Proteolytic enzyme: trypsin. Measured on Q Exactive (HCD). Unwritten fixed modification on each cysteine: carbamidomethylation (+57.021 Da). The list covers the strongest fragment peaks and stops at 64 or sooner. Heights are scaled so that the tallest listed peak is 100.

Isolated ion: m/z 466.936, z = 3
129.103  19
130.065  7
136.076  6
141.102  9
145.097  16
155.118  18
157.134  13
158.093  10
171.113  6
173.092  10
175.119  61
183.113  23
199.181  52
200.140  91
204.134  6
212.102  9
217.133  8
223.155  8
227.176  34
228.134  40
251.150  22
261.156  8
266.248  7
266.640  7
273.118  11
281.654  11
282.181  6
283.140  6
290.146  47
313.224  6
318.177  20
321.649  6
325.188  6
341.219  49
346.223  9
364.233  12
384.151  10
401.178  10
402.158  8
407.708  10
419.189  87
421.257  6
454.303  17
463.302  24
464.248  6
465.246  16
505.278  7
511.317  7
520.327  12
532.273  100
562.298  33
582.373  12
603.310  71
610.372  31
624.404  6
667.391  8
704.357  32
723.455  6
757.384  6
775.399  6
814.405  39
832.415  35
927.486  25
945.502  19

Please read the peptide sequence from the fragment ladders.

The neutral mass calculated from the precursor m/z 466.936 and charge 3+ is 1397.786 Da.

Stepping through the y ions from the C-terminus, beginning from water plus a proton (19.018):
y1 175.119: +156.101 = R
y2 290.146: +115.027 = D
y3 419.189: +129.043 = E
y4 532.273: +113.084 = L/I
y5 603.310: +71.037 = A
y6 704.357: +101.047 = T
y7 775.399: +71.042 = A
y8 832.415: +57.016 = G
y9 945.502: +113.087 = L/I
Gap from the last y ion to MH+: 453.29 = a gap, left open

b ladder, read from the N-terminal end, beginning with a proton (1.007):
b2 228.134: +227.127 = a gap, perhaps A + R, or L/I + N, or Q + V
b3 341.219: +113.085 = L/I
b4 454.303: +113.084 = L/I
b6 624.404: +170.101 = a gap, perhaps A + V, or G + L/I

That gives [227.127 Da]LLLGATALEDR; these steps do not settle the rest. L stands for leucine or isoleucine, which have the same mass.

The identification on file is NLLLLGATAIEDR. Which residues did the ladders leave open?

Gap 227.127 -> NL (227.127)
Total: 1397.788 Da calculated, 1397.786 Da from the precursor.

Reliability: 0.99
Fragment matches: 145.10 internal AT-CO; 158.09 y1-NH3; 171.11 internal LG; 173.09 internal AT; 175.12 y1; 199.18 internal LL-CO; 200.14 a2; 227.18 internal LL; 228.13 b2; 266.64 y4++; 273.12 y2-NH3; 290.15 y2; 313.22 a3; 341.22 b3; 401.18 y3-H2O; 402.16 y3-NH3; 407.71 y8-H2O++; 419.19 y3; 454.30 b4; 464.25 y9-H2O++; 532.27 y4; 603.31 y5; 624.40 b6; 704.36 y6; 757.38 y7-H2O; 775.40 y7; 814.41 y8-H2O; 832.42 y8; 927.49 y9-H2O; 945.50 y9